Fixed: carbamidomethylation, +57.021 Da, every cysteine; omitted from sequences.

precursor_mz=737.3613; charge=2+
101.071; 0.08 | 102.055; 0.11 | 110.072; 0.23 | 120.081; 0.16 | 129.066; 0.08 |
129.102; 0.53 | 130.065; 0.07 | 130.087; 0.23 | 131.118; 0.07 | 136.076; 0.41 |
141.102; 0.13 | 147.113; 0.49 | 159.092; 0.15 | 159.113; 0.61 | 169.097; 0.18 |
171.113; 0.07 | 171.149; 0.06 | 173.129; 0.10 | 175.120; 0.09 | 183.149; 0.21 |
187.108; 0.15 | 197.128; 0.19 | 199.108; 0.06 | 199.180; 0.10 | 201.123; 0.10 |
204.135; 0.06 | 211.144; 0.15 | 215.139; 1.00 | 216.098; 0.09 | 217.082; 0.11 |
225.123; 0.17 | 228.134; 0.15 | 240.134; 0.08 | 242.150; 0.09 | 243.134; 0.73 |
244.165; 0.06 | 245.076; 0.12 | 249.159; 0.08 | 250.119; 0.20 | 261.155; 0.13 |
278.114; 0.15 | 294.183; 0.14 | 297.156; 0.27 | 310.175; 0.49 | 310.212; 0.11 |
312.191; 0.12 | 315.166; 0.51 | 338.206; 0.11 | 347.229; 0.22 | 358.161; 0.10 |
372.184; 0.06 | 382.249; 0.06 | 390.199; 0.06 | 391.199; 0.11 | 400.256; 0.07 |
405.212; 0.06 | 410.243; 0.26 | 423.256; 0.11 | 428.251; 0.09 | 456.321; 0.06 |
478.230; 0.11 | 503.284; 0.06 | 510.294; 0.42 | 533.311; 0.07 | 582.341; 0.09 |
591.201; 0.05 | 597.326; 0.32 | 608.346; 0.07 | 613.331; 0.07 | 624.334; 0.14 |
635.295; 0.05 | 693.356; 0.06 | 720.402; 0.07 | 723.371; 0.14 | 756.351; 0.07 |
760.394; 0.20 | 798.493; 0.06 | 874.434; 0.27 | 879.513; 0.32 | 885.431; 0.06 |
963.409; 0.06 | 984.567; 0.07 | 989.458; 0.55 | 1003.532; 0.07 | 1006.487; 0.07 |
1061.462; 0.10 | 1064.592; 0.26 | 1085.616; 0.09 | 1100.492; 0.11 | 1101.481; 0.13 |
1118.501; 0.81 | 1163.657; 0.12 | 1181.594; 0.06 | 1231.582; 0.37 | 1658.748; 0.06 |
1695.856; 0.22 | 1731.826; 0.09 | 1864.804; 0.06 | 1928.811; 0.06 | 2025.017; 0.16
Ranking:
* ELIEDNYSYSIK | 99%
Modifications: none
Calculated monoisotopic mass: 1472.7035 Da
Matched intensity: 43%
Bonds covered: 9 of 11
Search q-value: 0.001
Observed mass: 1472.708 Da
Explained peaks: 215.139 a2; 1118.501 y9; 243.134 b2; 989.458 y8; 129.102 y1-H2O; 147.113 y1; 510.294 y4; 136.076 imm(Y); 1231.582 y10; 597.326 y5; 874.434 y7; 130.087 y1-NH3; 347.229 y3; 760.394 y6; 225.123 b2-H2O; 1101.481 y9-NH3; 338.206 b3-H2O; 102.055 a1; 1100.492 y9-H2O; 358.161 internal IED; 372.184 y6-NH3 2+

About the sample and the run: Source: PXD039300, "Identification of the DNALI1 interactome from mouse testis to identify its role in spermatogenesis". The sample analysed here came from Mus musculus. The sample: material: testis; genotype: wild type; treatment: anti-DNALI1 immunoprecipitation; extract: anti-DNALI1 immunoprecipitate; method: Orbitrap Fusion HCD DDA. Proteins were subjected to digestion with trypsin. These are deconvoluted peaks, so an ion of higher charge, the precursor included, can appear at its 1+ m/z.